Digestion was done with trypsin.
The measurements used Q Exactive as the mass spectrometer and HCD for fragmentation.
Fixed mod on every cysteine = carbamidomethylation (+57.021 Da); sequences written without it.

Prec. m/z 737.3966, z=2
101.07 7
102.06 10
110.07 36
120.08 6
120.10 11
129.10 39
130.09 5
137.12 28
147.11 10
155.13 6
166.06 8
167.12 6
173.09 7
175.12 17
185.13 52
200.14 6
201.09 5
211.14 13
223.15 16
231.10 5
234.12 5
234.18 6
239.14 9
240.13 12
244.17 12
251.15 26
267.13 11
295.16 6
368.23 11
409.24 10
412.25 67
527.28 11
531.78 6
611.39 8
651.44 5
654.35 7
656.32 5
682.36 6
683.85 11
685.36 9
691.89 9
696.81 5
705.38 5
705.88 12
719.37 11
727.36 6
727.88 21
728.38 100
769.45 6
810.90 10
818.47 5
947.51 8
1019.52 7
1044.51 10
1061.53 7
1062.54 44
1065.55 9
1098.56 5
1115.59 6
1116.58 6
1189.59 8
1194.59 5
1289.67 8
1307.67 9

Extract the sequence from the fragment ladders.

Given a precursor m/z of 737.3966 and a charge of 2+, the neutral mass equals 1472.779 Da.

y-ion series, C-terminus onward, starting at 19.018 (water plus a proton):
y1 185.13: +166.11 = R(+10.01)
y3 412.25: +227.12 = a mass that would fit A + R, or L/I + N, or Q + V
y4 527.28: +115.03 = D
y5 656.32: +129.04 = E
y ion 1065.55: +409.23 = a stretch of undetermined residues
y ion 1194.59: +129.04 = E
y ion 1307.67: +113.08 = L/I
How far from the last y ion to MH+? 166.12 = R(+10.01)

b ions in order from the N-terminus, measured from a proton (1.007):
b ion 409.24: +408.23 = a stretch of undetermined residues
b ion 682.36: +273.12 = a mass that would fit C(+57.02) + L/I, or S + W
b ion 818.47: +136.11 = K(+8.01)
b ion 947.51: +129.04 = E
b ion 1062.54: +115.03 = D
b ion 1289.67: +227.13 = a mass that would fit A + R, or L/I + N, or Q + V
From the last b ion up to MH+ less water: 166.11 = R(+10.01)

Combined: R(+10)LE{273.12}K(+8)ED{227.13}R(+10). These steps give only the mass of each gap. Any L could be I.

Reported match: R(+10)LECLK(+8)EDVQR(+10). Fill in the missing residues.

273.12: C(cam)L, 273.115 by calculation
227.13: VQ, 227.127 by calculation
Peptide mass: 1472.776 Da (calculated).

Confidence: very high
Assignments: 728.38 p-H2O²⁺, 412.25 y(3), 185.13 y(1), 1062.54 b(8), 527.28 y(4), 102.06 E immonium, 409.24 b(3), 1044.51 b(8)-H2O, 1307.67 y(10), 1065.55 y(8), 1289.67 b(10), 947.51 b(7), 101.07 Q immonium, 654.35 y(10)²⁺, 167.12 y(1)-H2O, 531.78 b(8)²⁺, 682.36 b(5), 656.32 y(5), 1194.59 y(9), 818.47 b(6)